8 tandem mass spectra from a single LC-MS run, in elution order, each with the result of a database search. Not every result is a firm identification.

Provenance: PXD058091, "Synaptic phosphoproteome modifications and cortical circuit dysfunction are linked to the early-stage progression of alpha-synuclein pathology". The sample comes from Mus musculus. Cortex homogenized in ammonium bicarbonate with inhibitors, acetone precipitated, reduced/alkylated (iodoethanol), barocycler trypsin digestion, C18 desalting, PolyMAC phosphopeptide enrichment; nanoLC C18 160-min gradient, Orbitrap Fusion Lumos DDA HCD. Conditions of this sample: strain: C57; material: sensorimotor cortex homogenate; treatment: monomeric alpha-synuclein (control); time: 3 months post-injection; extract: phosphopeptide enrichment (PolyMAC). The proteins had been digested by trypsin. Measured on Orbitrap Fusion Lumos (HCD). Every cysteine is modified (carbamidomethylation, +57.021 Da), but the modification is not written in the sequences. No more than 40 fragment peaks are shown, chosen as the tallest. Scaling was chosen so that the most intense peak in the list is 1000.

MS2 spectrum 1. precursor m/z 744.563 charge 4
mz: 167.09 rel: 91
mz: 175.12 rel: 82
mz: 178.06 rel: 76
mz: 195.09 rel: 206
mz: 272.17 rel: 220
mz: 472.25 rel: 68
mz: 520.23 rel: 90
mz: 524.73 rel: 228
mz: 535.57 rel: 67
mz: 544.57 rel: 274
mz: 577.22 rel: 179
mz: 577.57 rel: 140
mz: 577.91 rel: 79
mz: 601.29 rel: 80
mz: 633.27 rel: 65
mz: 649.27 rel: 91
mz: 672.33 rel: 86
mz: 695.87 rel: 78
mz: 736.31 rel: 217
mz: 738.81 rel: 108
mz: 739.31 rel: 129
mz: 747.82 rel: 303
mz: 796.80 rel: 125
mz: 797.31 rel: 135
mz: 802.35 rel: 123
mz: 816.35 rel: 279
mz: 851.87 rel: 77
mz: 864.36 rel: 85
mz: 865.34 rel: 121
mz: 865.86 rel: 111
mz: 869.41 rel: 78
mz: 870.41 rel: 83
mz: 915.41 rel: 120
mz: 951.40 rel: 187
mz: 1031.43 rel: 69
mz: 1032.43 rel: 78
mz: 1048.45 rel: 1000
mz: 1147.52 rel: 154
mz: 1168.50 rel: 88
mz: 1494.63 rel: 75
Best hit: AES(ph)GRNHGESQETEHVVPSQSECQGR, probability 0.40; AESGRNHGES(ph)QETEHVVPSQSECQGR, probability 0.40; AESGRNHGESQET(ph)EHVVPSQSECQGR, probability 0.10
The peaks do not settle the modification site.
Peaks accounted for for the first candidate:
mz: 167.09 rel: 91 id: int. HG-CO
mz: 175.12 rel: 82 id: y1
mz: 178.06 rel: 76 id: unknown
mz: 195.09 rel: 206 id: int. HG
mz: 272.17 rel: 220 id: unknown
mz: 472.25 rel: 68 id: unknown
mz: 520.23 rel: 90 id: y4
mz: 524.73 rel: 228 id: y9²⁺
mz: 535.57 rel: 67 id: unknown
mz: 544.57 rel: 274 id: unknown
mz: 577.22 rel: 179 id: b15³⁺
mz: 577.57 rel: 140 id: unknown
mz: 577.91 rel: 79 id: unknown
mz: 601.29 rel: 80 id: unknown
mz: 633.27 rel: 65 id: unknown
mz: 649.27 rel: 91 id: y5
mz: 672.33 rel: 86 id: unknown
mz: 695.87 rel: 78 id: unknown
mz: 736.31 rel: 217 id: y6
mz: 738.81 rel: 108 id: unknown
mz: 739.31 rel: 129 id: unknown
mz: 747.82 rel: 303 id: b14-H3PO4²⁺
mz: 796.80 rel: 125 id: b14²⁺
mz: 797.31 rel: 135 id: b14²⁺ 13C
mz: 802.35 rel: 123 id: unknown
mz: 816.35 rel: 279 id: b15-H3PO4²⁺
mz: 851.87 rel: 77 id: unknown
mz: 864.36 rel: 85 id: y7
mz: 865.34 rel: 121 id: b15²⁺
mz: 865.86 rel: 111 id: unknown
mz: 869.41 rel: 78 id: unknown
mz: 870.41 rel: 83 id: unknown
mz: 915.41 rel: 120 id: b17-H3PO4²⁺
mz: 951.40 rel: 187 id: y8
mz: 1031.43 rel: 69 id: y9-NH3
mz: 1032.43 rel: 78 id: y9-NH3 13C
mz: 1048.45 rel: 1000 id: y9
mz: 1147.52 rel: 154 id: y10
mz: 1168.50 rel: 88 id: unknown
mz: 1494.63 rel: 75 id: b14-H3PO4

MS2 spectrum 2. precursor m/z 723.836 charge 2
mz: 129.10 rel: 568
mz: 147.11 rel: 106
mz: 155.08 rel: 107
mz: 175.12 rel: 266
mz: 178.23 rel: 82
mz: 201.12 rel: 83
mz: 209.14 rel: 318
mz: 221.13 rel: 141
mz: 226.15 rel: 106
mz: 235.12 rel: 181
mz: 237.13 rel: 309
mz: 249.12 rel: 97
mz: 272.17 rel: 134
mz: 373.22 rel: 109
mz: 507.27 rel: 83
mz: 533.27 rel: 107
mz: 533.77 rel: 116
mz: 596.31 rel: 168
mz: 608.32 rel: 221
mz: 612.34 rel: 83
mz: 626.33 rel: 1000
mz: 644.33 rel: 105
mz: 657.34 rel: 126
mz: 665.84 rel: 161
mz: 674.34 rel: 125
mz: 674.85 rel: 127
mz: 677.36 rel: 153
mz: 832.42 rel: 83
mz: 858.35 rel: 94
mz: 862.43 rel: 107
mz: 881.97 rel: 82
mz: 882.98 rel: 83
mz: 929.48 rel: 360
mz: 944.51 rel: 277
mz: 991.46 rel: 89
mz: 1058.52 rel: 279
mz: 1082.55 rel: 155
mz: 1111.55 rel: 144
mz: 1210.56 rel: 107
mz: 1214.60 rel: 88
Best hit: FTSS(ph)PGLSTEGKR, probability 0.85
Peaks accounted for:
mz: 129.10 rel: 568 id: unknown
mz: 147.11 rel: 106 id: unknown
mz: 155.08 rel: 107 id: unknown
mz: 175.12 rel: 266 id: y1
mz: 178.23 rel: 82 id: unknown
mz: 201.12 rel: 83 id: unknown
mz: 209.14 rel: 318 id: unknown
mz: 221.13 rel: 141 id: a2
mz: 226.15 rel: 106 id: unknown
mz: 235.12 rel: 181 id: unknown
mz: 237.13 rel: 309 id: unknown
mz: 249.12 rel: 97 id: b2
mz: 272.17 rel: 134 id: unknown
mz: 373.22 rel: 109 id: unknown
mz: 507.27 rel: 83 id: y10-H3PO4²⁺
mz: 533.27 rel: 107 id: unknown
mz: 533.77 rel: 116 id: unknown
mz: 596.31 rel: 168 id: unknown
mz: 608.32 rel: 221 id: unknown
mz: 612.34 rel: 83 id: unknown
mz: 626.33 rel: 1000 id: unknown
mz: 644.33 rel: 105 id: unknown
mz: 657.34 rel: 126 id: unknown
mz: 665.84 rel: 161 id: unknown
mz: 674.34 rel: 125 id: unknown
mz: 674.85 rel: 127 id: p-H3PO4²⁺
mz: 677.36 rel: 153 id: y6
mz: 832.42 rel: 83 id: unknown
mz: 858.35 rel: 94 id: unknown
mz: 862.43 rel: 107 id: unknown
mz: 881.97 rel: 82 id: unknown
mz: 882.98 rel: 83 id: unknown
mz: 929.48 rel: 360 id: unknown
mz: 944.51 rel: 277 id: y9
mz: 991.46 rel: 89 id: unknown
mz: 1058.52 rel: 279 id: unknown
mz: 1082.55 rel: 155 id: unknown
mz: 1111.55 rel: 144 id: unknown
mz: 1210.56 rel: 107 id: unknown
mz: 1214.60 rel: 88 id: unknown

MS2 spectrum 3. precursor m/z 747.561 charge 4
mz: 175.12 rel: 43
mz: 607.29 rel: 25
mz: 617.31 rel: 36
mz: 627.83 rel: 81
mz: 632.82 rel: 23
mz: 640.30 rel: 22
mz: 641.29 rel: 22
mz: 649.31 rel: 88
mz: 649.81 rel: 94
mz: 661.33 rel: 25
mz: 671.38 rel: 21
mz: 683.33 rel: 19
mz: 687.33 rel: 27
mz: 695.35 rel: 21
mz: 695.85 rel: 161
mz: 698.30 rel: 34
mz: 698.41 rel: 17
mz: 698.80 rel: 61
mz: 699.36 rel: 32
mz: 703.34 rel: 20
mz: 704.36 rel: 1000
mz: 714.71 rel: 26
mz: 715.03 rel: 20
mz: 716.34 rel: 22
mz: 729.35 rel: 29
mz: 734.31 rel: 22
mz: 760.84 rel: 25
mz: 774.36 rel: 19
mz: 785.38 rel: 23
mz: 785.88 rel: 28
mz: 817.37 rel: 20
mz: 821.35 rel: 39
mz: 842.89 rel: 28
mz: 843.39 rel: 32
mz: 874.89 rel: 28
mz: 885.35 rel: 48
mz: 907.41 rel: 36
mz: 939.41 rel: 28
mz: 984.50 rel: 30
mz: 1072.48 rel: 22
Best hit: GTDDS(ph)PKNSQEDLQDRHVSSEEM(ox)MR, probability 0.40; GTDDS(ph)PKNSQEDLQDRHVSSEEMM(ox)R, probability 0.35; GTDDSPKNS(ph)QEDLQDRHVSSEEM(ox)MR, probability 0.10; GT(ph)DDSPKNSQEDLQDRHVSSEEM(ox)MR, probability 0.10
The peaks do not settle the modification site.
Peaks accounted for for the first candidate:
mz: 175.12 rel: 43 id: y1
mz: 607.29 rel: 25 id: unknown
mz: 617.31 rel: 36 id: unknown
mz: 627.83 rel: 81 id: unknown
mz: 632.82 rel: 23 id: unknown
mz: 640.30 rel: 22 id: unknown
mz: 641.29 rel: 22 id: unknown
mz: 649.31 rel: 88 id: unknown
mz: 649.81 rel: 94 id: unknown
mz: 661.33 rel: 25 id: unknown
mz: 671.38 rel: 21 id: unknown
mz: 683.33 rel: 19 id: unknown
mz: 687.33 rel: 27 id: unknown
mz: 695.35 rel: 21 id: unknown
mz: 695.85 rel: 161 id: unknown
mz: 698.30 rel: 34 id: y17³⁺
mz: 698.41 rel: 17 id: unknown
mz: 698.80 rel: 61 id: unknown
mz: 699.36 rel: 32 id: unknown
mz: 703.34 rel: 20 id: unknown
mz: 704.36 rel: 1000 id: unknown
mz: 714.71 rel: 26 id: unknown
mz: 715.03 rel: 20 id: unknown
mz: 716.34 rel: 22 id: unknown
mz: 729.35 rel: 29 id: unknown
mz: 734.31 rel: 22 id: y6-CH4SO
mz: 760.84 rel: 25 id: y12²⁺
mz: 774.36 rel: 19 id: unknown
mz: 785.38 rel: 23 id: y13-CH4SO²⁺
mz: 785.88 rel: 28 id: y13-CH4SO²⁺ 13C
mz: 817.37 rel: 20 id: y13²⁺
mz: 821.35 rel: 39 id: y7-CH4SO
mz: 842.89 rel: 28 id: y14-CH4SO²⁺
mz: 843.39 rel: 32 id: y14-CH4SO²⁺ 13C
mz: 874.89 rel: 28 id: y14²⁺
mz: 885.35 rel: 48 id: y7
mz: 907.41 rel: 36 id: y15-CH4SO²⁺
mz: 939.41 rel: 28 id: y15²⁺
mz: 984.50 rel: 30 id: unknown
mz: 1072.48 rel: 22 id: unknown

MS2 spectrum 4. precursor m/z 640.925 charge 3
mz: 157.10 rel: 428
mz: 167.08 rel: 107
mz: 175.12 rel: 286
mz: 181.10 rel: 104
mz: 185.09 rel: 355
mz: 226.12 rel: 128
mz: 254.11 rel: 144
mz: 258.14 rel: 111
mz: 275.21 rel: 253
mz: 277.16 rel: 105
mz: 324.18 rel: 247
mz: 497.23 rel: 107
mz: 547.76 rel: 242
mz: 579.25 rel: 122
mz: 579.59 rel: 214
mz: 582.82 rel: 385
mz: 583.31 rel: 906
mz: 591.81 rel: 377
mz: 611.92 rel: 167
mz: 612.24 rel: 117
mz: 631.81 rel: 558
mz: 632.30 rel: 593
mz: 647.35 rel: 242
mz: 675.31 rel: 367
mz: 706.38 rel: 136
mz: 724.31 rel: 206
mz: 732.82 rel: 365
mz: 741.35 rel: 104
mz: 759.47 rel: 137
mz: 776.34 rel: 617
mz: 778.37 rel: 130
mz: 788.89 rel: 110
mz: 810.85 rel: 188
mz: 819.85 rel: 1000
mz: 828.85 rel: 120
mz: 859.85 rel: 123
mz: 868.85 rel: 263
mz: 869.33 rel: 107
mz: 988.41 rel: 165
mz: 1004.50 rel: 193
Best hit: SPSSDS(ph)WTCADASTGRR, probability 0.98
Peaks accounted for:
mz: 157.10 rel: 428 id: a2
mz: 167.08 rel: 107 id: b2-H2O
mz: 175.12 rel: 286 id: y1
mz: 181.10 rel: 104 id: unknown
mz: 185.09 rel: 355 id: b2
mz: 226.12 rel: 128 id: unknown
mz: 254.11 rel: 144 id: b3-H2O
mz: 258.14 rel: 111 id: unknown
mz: 275.21 rel: 253 id: unknown
mz: 277.16 rel: 105 id: unknown
mz: 324.18 rel: 247 id: y6²⁺
mz: 497.23 rel: 107 id: y9²⁺
mz: 547.76 rel: 242 id: y10²⁺
mz: 579.25 rel: 122 id: unknown
mz: 579.59 rel: 214 id: unknown
mz: 582.82 rel: 385 id: unknown
mz: 583.31 rel: 906 id: unknown
mz: 591.81 rel: 377 id: unknown
mz: 611.92 rel: 167 id: unknown
mz: 612.24 rel: 117 id: unknown
mz: 631.81 rel: 558 id: unknown
mz: 632.30 rel: 593 id: unknown
mz: 647.35 rel: 242 id: y6
mz: 675.31 rel: 367 id: y12-H3PO4²⁺
mz: 706.38 rel: 136 id: unknown
mz: 724.31 rel: 206 id: unknown
mz: 732.82 rel: 365 id: y13-H3PO4²⁺
mz: 741.35 rel: 104 id: unknown
mz: 759.47 rel: 137 id: unknown
mz: 776.34 rel: 617 id: y14-H3PO4²⁺
mz: 778.37 rel: 130 id: unknown
mz: 788.89 rel: 110 id: unknown
mz: 810.85 rel: 188 id: unknown
mz: 819.85 rel: 1000 id: y15-H3PO4²⁺
mz: 828.85 rel: 120 id: unknown
mz: 859.85 rel: 123 id: y15-H2O²⁺
mz: 868.85 rel: 263 id: y15²⁺
mz: 869.33 rel: 107 id: unknown
mz: 988.41 rel: 165 id: unknown
mz: 1004.50 rel: 193 id: unknown

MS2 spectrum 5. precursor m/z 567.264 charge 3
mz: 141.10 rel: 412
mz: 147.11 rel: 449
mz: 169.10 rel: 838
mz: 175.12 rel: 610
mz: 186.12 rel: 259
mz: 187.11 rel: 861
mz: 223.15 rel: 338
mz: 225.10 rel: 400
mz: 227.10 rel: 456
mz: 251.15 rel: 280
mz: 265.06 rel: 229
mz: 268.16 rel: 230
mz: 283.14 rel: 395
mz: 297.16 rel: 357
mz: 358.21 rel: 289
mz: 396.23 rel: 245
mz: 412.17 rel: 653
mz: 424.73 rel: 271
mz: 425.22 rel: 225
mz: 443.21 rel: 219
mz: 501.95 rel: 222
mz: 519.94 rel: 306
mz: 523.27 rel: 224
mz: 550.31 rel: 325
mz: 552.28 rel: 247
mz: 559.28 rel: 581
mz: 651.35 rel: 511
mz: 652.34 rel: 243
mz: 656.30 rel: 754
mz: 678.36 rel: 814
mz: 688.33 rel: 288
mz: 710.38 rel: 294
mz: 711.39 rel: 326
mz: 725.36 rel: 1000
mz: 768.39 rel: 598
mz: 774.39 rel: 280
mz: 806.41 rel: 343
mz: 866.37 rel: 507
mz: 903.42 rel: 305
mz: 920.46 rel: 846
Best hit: VPASPAGAPEPS(ph)PGETR, probability 0.90
Peaks accounted for:
mz: 141.10 rel: 412 id: unknown
mz: 147.11 rel: 449 id: unknown
mz: 169.10 rel: 838 id: unknown
mz: 175.12 rel: 610 id: y1
mz: 186.12 rel: 259 id: unknown
mz: 187.11 rel: 861 id: unknown
mz: 223.15 rel: 338 id: unknown
mz: 225.10 rel: 400 id: unknown
mz: 227.10 rel: 456 id: unknown
mz: 251.15 rel: 280 id: unknown
mz: 265.06 rel: 229 id: unknown
mz: 268.16 rel: 230 id: b3
mz: 283.14 rel: 395 id: unknown
mz: 297.16 rel: 357 id: int. PAGA
mz: 358.21 rel: 289 id: unknown
mz: 396.23 rel: 245 id: unknown
mz: 412.17 rel: 653 id: y7²⁺
mz: 424.73 rel: 271 id: unknown
mz: 425.22 rel: 225 id: unknown
mz: 443.21 rel: 219 id: unknown
mz: 501.95 rel: 222 id: unknown
mz: 519.94 rel: 306 id: unknown
mz: 523.27 rel: 224 id: unknown
mz: 550.31 rel: 325 id: unknown
mz: 552.28 rel: 247 id: unknown
mz: 559.28 rel: 581 id: y5
mz: 651.35 rel: 511 id: b8
mz: 652.34 rel: 243 id: unknown
mz: 656.30 rel: 754 id: unknown
mz: 678.36 rel: 814 id: unknown
mz: 688.33 rel: 288 id: unknown
mz: 710.38 rel: 294 id: unknown
mz: 711.39 rel: 326 id: unknown
mz: 725.36 rel: 1000 id: y7-H3PO4
mz: 768.39 rel: 598 id: unknown
mz: 774.39 rel: 280 id: unknown
mz: 806.41 rel: 343 id: unknown
mz: 866.37 rel: 507 id: unknown
mz: 903.42 rel: 305 id: unknown
mz: 920.46 rel: 846 id: unknown

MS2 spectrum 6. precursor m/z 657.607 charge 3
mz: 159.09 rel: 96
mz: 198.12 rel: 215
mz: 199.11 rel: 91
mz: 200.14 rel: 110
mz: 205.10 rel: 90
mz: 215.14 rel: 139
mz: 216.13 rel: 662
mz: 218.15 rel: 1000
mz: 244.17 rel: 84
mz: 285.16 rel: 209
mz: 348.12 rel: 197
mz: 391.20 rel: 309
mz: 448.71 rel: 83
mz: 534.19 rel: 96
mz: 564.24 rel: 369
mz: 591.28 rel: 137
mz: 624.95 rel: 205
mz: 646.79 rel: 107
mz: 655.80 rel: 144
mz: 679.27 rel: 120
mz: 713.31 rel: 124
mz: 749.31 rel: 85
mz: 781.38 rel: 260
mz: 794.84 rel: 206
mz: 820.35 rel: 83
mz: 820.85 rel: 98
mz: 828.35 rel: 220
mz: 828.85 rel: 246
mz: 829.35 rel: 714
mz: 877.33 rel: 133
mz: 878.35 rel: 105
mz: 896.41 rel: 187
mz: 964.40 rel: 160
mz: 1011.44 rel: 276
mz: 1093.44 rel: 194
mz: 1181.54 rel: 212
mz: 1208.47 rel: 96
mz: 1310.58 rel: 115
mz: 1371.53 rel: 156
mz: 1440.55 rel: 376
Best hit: SKS(ph)YDEGLDDYREDAK, probability 0.99
Peaks accounted for:
mz: 159.09 rel: 96 id: unknown
mz: 198.12 rel: 215 id: b2-H2O
mz: 199.11 rel: 91 id: b2-NH3
mz: 200.14 rel: 110 id: y2-H2O
mz: 205.10 rel: 90 id: unknown
mz: 215.14 rel: 139 id: unknown
mz: 216.13 rel: 662 id: b2
mz: 218.15 rel: 1000 id: y2
mz: 244.17 rel: 84 id: unknown
mz: 285.16 rel: 209 id: b3-H3PO4
mz: 348.12 rel: 197 id: unknown
mz: 391.20 rel: 309 id: y6²⁺
mz: 448.71 rel: 83 id: y7²⁺
mz: 534.19 rel: 96 id: unknown
mz: 564.24 rel: 369 id: int. DYRE
mz: 591.28 rel: 137 id: y10²⁺
mz: 624.95 rel: 205 id: p-H3PO4³⁺
mz: 646.79 rel: 107 id: y11-H2O²⁺
mz: 655.80 rel: 144 id: y11²⁺
mz: 679.27 rel: 120 id: unknown
mz: 713.31 rel: 124 id: y12²⁺
mz: 749.31 rel: 85 id: b7-H3PO4
mz: 781.38 rel: 260 id: y6
mz: 794.84 rel: 206 id: y13²⁺
mz: 820.35 rel: 83 id: unknown
mz: 820.85 rel: 98 id: unknown
mz: 828.35 rel: 220 id: b14-H3PO4²⁺
mz: 828.85 rel: 246 id: b14-H3PO4²⁺ 13C
mz: 829.35 rel: 714 id: y14-H3PO4²⁺
mz: 877.33 rel: 133 id: b14²⁺
mz: 878.35 rel: 105 id: unknown
mz: 896.41 rel: 187 id: y7
mz: 964.40 rel: 160 id: unknown
mz: 1011.44 rel: 276 id: y8
mz: 1093.44 rel: 194 id: unknown
mz: 1181.54 rel: 212 id: y10
mz: 1208.47 rel: 96 id: unknown
mz: 1310.58 rel: 115 id: y11
mz: 1371.53 rel: 156 id: unknown
mz: 1440.55 rel: 376 id: unknown

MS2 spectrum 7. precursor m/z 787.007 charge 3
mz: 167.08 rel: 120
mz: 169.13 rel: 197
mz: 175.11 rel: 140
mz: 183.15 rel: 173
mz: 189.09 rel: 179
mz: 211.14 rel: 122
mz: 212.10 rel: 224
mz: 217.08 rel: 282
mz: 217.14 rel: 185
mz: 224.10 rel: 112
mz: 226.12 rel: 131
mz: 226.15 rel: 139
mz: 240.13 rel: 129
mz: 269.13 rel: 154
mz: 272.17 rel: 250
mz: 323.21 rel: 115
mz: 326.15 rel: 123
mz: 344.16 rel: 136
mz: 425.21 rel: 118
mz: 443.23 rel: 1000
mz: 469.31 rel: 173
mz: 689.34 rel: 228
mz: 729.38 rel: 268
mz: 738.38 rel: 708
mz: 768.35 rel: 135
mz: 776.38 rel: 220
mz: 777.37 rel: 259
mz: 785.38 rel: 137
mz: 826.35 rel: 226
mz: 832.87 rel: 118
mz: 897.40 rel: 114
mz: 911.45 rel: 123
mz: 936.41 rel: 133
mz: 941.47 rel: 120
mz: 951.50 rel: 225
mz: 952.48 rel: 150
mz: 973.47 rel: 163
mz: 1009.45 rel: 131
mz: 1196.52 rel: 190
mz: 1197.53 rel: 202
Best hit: SES(ph)PTCKSCKSELPSSAPGGGGV, probability 0.30; SESPTCKSCKS(ph)ELPSSAPGGGGV, probability 0.15; SESPTCKS(ph)CKSELPSSAPGGGGV, probability 0.10; SESPT(ph)CKSCKSELPSSAPGGGGV, probability 0.05
The peaks do not settle the modification site.
Peaks accounted for for the first candidate:
mz: 167.08 rel: 120 id: unknown
mz: 169.13 rel: 197 id: unknown
mz: 175.11 rel: 140 id: y2
mz: 183.15 rel: 173 id: unknown
mz: 189.09 rel: 179 id: a2
mz: 211.14 rel: 122 id: unknown
mz: 212.10 rel: 224 id: int. PGG
mz: 217.08 rel: 282 id: b2
mz: 217.14 rel: 185 id: unknown
mz: 224.10 rel: 112 id: unknown
mz: 226.12 rel: 131 id: int. APG
mz: 226.15 rel: 139 id: unknown
mz: 240.13 rel: 129 id: unknown
mz: 269.13 rel: 154 id: int. PGGG
mz: 272.17 rel: 250 id: unknown
mz: 323.21 rel: 115 id: unknown
mz: 326.15 rel: 123 id: int. PGGGG
mz: 344.16 rel: 136 id: unknown
mz: 425.21 rel: 118 id: unknown
mz: 443.23 rel: 1000 id: y6
mz: 469.31 rel: 173 id: unknown
mz: 689.34 rel: 228 id: unknown
mz: 729.38 rel: 268 id: unknown
mz: 738.38 rel: 708 id: unknown
mz: 768.35 rel: 135 id: unknown
mz: 776.38 rel: 220 id: unknown
mz: 777.37 rel: 259 id: unknown
mz: 785.38 rel: 137 id: y10
mz: 826.35 rel: 226 id: unknown
mz: 832.87 rel: 118 id: unknown
mz: 897.40 rel: 114 id: unknown
mz: 911.45 rel: 123 id: unknown
mz: 936.41 rel: 133 id: unknown
mz: 941.47 rel: 120 id: unknown
mz: 951.50 rel: 225 id: unknown
mz: 952.48 rel: 150 id: unknown
mz: 973.47 rel: 163 id: unknown
mz: 1009.45 rel: 131 id: unknown
mz: 1196.52 rel: 190 id: unknown
mz: 1197.53 rel: 202 id: unknown

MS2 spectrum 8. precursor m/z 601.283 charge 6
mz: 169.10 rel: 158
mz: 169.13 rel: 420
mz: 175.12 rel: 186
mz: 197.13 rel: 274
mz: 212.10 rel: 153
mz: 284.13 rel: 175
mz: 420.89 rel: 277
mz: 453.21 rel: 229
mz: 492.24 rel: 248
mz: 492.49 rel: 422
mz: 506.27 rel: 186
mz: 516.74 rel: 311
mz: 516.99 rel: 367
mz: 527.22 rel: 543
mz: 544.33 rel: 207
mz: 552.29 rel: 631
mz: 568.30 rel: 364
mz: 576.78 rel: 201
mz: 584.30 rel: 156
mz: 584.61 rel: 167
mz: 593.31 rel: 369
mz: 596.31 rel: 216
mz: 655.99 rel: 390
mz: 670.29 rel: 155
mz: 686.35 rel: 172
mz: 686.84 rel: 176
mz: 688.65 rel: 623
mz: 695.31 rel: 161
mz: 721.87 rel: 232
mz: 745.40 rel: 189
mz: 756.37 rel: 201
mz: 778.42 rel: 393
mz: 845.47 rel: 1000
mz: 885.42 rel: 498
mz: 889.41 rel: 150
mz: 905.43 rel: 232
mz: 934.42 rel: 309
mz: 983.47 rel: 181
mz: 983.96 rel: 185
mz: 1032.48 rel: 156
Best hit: ASAPRPPPAPADGADPAPVEESEARPDGEGS(ph)PSKGR, probability 0.55
Peaks accounted for:
mz: 169.10 rel: 158 id: unknown
mz: 169.13 rel: 420 id: unknown
mz: 175.12 rel: 186 id: y1
mz: 197.13 rel: 274 id: unknown
mz: 212.10 rel: 153 id: b3-H2O
mz: 284.13 rel: 175 id: int. PAD
mz: 420.89 rel: 277 id: unknown
mz: 453.21 rel: 229 id: unknown
mz: 492.24 rel: 248 id: unknown
mz: 492.49 rel: 422 id: unknown
mz: 506.27 rel: 186 id: unknown
mz: 516.74 rel: 311 id: unknown
mz: 516.99 rel: 367 id: unknown
mz: 527.22 rel: 543 id: int. PADGAD
mz: 544.33 rel: 207 id: y5
mz: 552.29 rel: 631 id: unknown
mz: 568.30 rel: 364 id: unknown
mz: 576.78 rel: 201 id: unknown
mz: 584.30 rel: 156 id: b13-H2O²⁺
mz: 584.61 rel: 167 id: unknown
mz: 593.31 rel: 369 id: b13²⁺
mz: 596.31 rel: 216 id: unknown
mz: 655.99 rel: 390 id: unknown
mz: 670.29 rel: 155 id: unknown
mz: 686.35 rel: 172 id: b15²⁺
mz: 686.84 rel: 176 id: unknown
mz: 688.65 rel: 623 id: y19³⁺
mz: 695.31 rel: 161 id: unknown
mz: 721.87 rel: 232 id: unknown
mz: 745.40 rel: 189 id: unknown
mz: 756.37 rel: 201 id: y15-H3PO4²⁺
mz: 778.42 rel: 393 id: unknown
mz: 845.47 rel: 1000 id: b9
mz: 885.42 rel: 498 id: y17-H3PO4²⁺
mz: 889.41 rel: 150 id: unknown
mz: 905.43 rel: 232 id: unknown
mz: 934.42 rel: 309 id: y17²⁺
mz: 983.47 rel: 181 id: y19-H3PO4²⁺
mz: 983.96 rel: 185 id: unknown
mz: 1032.48 rel: 156 id: b22-NH3²⁺